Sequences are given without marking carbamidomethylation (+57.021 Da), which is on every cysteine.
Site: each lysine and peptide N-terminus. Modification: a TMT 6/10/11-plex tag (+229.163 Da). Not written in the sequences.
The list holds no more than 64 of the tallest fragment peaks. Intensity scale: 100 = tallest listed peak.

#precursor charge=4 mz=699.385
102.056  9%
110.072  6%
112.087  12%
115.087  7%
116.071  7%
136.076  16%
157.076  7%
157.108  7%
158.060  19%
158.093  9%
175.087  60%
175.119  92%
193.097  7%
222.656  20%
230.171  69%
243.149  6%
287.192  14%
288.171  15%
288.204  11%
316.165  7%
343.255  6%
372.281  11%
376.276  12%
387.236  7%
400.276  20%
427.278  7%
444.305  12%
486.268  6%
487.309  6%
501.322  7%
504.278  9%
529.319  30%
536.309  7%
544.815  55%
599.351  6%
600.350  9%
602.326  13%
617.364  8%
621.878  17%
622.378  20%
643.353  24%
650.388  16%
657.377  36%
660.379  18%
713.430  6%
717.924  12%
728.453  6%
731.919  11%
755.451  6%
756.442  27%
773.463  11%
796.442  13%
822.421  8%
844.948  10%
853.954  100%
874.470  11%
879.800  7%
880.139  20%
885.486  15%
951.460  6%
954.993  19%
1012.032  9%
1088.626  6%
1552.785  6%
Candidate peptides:
* GLEQVEKGYEDW(+15.99)LLSEIRR	90%
Molecular formula: C119[13C]8H202N30[15N]2O38
Backbone bonds with an ion: 16 of 18
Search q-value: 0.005
From protein: Alpha-actinin-3 (Actn3, O88990)
Species: Mus musculus
Residues the ladder does not order: S15-E16, I17-R18
Labelled peaks:
  853.954 b11 2+
  175.119 y1
  230.171 whole tag
  544.815 y8 2+
  657.377 b4
  529.319 b3
  756.442 b5
  643.353 y5-NH3
  622.378 b7 2+ M+1
  400.276 b2
  222.656 y3 2+
  954.993 b12 2+
  660.379 y5
  621.878 b7 2+
  650.388 b8 2+
  136.076 imm Y
  288.171 internal-W(+15.99)L-CO
  885.486 b6
  287.192 b1
  796.442 b10 2+
  602.326 y9 2+
  112.087 imm R-NH3
  444.305 y3
  372.281 a2
  773.463 y6
  731.919 b9 2+
  844.948 b11-H2O 2+
  158.093 y1-NH3
  102.056 imm E
  427.278 y3-NH3
  387.236 y6 2+
  157.108 y1-H2O
  501.322 a3
  316.165 internal-W(+15.99)L
  728.453 a5
  1552.785 y12
  487.309 internal-EK
  486.268 internal-SEIR
  1088.626 y8
  755.451 y6-H2O

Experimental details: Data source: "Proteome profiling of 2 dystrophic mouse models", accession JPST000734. The sample was taken from Mus musculus. Sample details: strain: C57BL/6 background; material: tibialis anterior muscle; health: mixed: healthy and Duchenne muscular dystrophy models; time: 16 weeks of age; multiplexed genotypes: wild type, mdx, mdx52 (3 mice each); fraction: IEF fraction 56. Enzyme: trypsin. The spectra come from Q Exactive, and fragmentation was by HCD.